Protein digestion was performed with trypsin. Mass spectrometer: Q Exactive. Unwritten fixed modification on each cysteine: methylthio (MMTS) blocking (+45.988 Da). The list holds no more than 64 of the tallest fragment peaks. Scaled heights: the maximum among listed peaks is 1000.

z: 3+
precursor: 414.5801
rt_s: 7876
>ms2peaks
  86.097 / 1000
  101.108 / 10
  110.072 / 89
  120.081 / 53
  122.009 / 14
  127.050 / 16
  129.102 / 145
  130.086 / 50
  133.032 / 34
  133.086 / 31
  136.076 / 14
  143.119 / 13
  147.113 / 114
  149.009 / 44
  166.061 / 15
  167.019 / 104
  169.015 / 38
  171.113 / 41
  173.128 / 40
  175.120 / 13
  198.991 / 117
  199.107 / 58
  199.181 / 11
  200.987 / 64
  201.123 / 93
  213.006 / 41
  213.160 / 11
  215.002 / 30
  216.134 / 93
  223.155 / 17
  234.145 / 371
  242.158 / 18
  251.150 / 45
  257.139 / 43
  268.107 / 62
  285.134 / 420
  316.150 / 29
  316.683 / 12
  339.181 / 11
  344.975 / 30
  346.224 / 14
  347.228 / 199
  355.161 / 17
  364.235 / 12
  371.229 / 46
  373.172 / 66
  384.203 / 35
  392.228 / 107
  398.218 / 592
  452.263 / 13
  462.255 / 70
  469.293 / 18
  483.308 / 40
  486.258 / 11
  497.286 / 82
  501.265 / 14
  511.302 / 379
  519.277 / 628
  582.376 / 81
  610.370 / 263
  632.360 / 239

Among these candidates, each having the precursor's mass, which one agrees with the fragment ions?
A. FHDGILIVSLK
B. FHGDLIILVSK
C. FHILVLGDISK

Answer: C

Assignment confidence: high, 99%
Ion assignments: L/I immonium (86.097), y5 (519.277), b3 (398.218), b2 (285.134), b4 (511.302), y2 (234.145), b5 (610.370), y6 (632.360), y3 (347.228), y1-H2O (129.102), y1 (147.113), y2-H2O (216.134), internal IS (201.123), H immonium (110.072), a5 (582.376), y4 (462.255), internal GDIS (373.172), F immonium (120.081), y1-NH3 (130.086), internal HI (251.150), a2 (257.139), internal LG (171.113), internal IS-CO (173.128), a4 (483.308), internal DIS (316.150), internal HI-CO (223.155), y5-H2O (501.265), internal LG-CO (143.119), y6^2 (316.683), internal HIL (364.235), internal LV (213.160), K immonium (101.108)